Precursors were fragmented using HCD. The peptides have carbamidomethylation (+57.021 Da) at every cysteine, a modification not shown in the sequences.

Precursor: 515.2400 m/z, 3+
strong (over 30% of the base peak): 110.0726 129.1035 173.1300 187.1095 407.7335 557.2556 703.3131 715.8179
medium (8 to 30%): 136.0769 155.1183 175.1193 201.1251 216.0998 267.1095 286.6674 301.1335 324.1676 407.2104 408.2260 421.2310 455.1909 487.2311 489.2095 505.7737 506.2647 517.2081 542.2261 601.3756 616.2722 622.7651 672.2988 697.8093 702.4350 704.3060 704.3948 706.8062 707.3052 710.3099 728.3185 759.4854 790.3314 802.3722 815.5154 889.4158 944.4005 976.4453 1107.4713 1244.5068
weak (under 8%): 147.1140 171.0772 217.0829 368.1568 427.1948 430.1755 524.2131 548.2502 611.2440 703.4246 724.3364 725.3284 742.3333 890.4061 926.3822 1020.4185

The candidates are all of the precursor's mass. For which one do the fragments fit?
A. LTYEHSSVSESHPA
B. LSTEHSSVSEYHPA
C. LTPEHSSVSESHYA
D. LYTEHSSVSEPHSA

Candidate B. In terms of matched b and y ions, the counts are 3 for A, 13 for B, 1 for C and 1 for D.

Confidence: 90%
Peaks accounted for: imm. H (110.0726) | imm. Y (136.0769) | a2 (173.1300) | y2 (187.1095) | b2 (201.1251) | internal SE (217.0829) | internal EH (267.1095) | internal YH (301.1335) | y3 (324.1676) | internal TEH (368.1568) | internal EYH (430.1755) | internal STEH (455.1909) | y4 (487.2311) | internal SEYH (517.2081) | y10-H2O(2+) (548.2502) | y10(2+) (557.2556) | y5 (616.2722) | y12(2+) (672.2988) | y6 (703.3131) | y13-H2O(2+) (706.8062) | y13-H2O(2+)+i (707.3052) | y13(2+) (715.8179) | b7-H2O (724.3364) | b7 (742.3333) | y7 (802.3722) | y8 (889.4158) | y9 (976.4453)